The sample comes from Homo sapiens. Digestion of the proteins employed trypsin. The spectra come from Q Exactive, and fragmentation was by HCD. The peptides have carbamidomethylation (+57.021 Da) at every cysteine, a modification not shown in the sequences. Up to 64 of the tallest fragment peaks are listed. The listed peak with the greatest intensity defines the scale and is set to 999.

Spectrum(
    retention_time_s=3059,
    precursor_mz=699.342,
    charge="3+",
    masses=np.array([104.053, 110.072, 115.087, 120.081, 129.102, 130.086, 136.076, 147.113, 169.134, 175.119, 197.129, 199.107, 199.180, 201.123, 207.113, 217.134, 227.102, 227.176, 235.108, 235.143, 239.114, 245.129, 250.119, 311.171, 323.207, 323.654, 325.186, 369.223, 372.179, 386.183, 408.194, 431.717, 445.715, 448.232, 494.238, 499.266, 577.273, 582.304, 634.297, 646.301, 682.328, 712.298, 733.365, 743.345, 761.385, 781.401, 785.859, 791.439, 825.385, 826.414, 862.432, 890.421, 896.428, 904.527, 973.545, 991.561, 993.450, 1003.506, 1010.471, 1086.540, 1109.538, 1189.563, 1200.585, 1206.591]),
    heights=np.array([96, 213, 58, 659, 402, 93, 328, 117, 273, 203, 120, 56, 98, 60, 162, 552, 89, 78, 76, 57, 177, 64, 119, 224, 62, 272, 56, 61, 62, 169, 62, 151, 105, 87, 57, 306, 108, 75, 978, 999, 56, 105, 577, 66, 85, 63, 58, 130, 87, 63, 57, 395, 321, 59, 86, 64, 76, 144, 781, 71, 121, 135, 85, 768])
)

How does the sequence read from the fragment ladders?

Precursor m/z 699.342 at 3+ works out to 2095.004 Da neutral mass.

y ions in order from the C-terminus, measured from water plus a proton (19.018):
y1 175.119: +156.101 = R
y3 448.232: +273.113 = a mass that would fit C(+57.02) + L/I, or S + W
y4 577.273: +129.041 = E
y5 634.297: +57.024 = G
y6 733.365: +99.068 = V
y7 896.428: +163.063 = Y
y8 1010.471: +114.043 = N
y9 1109.538: +99.067 = V
y10 1206.591: +97.053 = P
Last y ion to MH+: 889.42 = residues left unassigned

b series, reading in from the N-terminus, initial value a proton (1.007):
b2 239.114: +238.107 = a mass that would fit H + T
b3 386.183: +147.069 = F
b4 499.266: +113.083 = L/I
b5 646.301: +147.035 = M(+15.99)
b7 890.421: +244.120 = a mass that would fit F + P, or L/I + M
b9 1086.540: +196.119 = a mass that would fit P + V
b10 1200.585: +114.045 = N

These steps get as far as [gap 238.107]FLM(+15.99)[gap 244.120]PVNYVGE[gap 273.113]R, leaving the gaps open. Leu and Ile weigh the same, so both are written L.

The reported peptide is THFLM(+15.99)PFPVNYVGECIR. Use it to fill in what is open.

- TH: calculated 238.107, observed 238.107
- PF: calculated 244.121, observed 244.120
- C(+57.02)I: calculated 273.115, observed 273.113
Calculated mass 2095.002 Da; observed 2095.004 Da.

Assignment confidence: 99%
What each peak is:
646.30: b5
634.30: y5
1010.47: y8
1206.59: y10
120.08: imm(F)
733.37: y6
217.13: int PF-CO
890.42: b7
136.08: imm(Y)
896.43: y7
499.27: b4
169.13: int PV-CO
323.65: b5++
311.17: int PVN
110.07: imm(H)
175.12: y1
239.11: b2
386.18: b3
1189.56: y10-NH3
1109.54: y9
197.13: int PV
577.27: y4
445.72: b7++
104.05: imm(M)
448.23: y3
1200.59: b10
993.45: y8-NH3
582.30: b5-CH4SO
1086.54: b9
245.13: int PF
372.18: b6++
408.19: int FLM(+15.99)
862.43: a7
494.24: b8++
682.33: b11++
Likely co-fragmented peptide: LLVEHQAISFMLAEM(+15.99)AM(+15.99)K, charge 3, m/z 698.69; its peaks: y1 147.11, b2 227.18, y6 712.30, b7 791.44, y7 825.39, b8 904.53, b9 991.56